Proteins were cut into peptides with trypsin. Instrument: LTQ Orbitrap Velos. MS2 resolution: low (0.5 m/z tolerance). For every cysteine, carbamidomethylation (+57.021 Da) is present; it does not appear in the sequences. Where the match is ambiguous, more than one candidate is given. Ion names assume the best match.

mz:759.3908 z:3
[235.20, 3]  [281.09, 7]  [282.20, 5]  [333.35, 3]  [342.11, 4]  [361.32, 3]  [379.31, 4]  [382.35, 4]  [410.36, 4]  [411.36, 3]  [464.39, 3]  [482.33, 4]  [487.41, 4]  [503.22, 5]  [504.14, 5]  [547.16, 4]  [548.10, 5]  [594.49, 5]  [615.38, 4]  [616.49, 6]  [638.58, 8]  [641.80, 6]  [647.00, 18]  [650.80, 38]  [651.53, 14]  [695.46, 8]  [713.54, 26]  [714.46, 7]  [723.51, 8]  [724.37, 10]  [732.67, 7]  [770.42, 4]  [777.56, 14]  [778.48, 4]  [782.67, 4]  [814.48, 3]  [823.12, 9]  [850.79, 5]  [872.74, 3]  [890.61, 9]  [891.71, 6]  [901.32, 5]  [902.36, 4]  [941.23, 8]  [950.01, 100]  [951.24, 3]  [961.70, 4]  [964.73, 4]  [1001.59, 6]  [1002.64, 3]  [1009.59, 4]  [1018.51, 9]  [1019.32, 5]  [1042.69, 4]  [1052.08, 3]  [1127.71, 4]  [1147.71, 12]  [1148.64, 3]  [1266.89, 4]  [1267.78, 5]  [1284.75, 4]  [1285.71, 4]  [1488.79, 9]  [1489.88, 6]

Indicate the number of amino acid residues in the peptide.
21 amino acid residues.

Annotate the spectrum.
487.41: y(4); 616.49: y(5); 713.54: y(6); 964.73: y(8); 1127.71: y(9); 1488.79: y(12); 823.12: y(14)^2+; 872.74: y(15)^2+; 901.32: y(16)^2+; 1018.51: y(18)^2+; 379.31: b(4); 782.67: b(15)^2+; 695.46: y(6)-18; 361.32: b(4)-18; 770.42: b(9)-18; 714.46: y(6) 13C; 1489.88: y(12) 13C

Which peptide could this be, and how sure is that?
{"GSPHPGVGVPTYYNHPEALKR": 0.99}

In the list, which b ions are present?
b4 and b15.

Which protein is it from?
Mitotic deacetylase-associated SANT domain protein (MIDEAS, Q6PJG2), residues 147 to 167.

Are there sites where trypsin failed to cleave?
Cleavage did not occur after K20; the total is 1.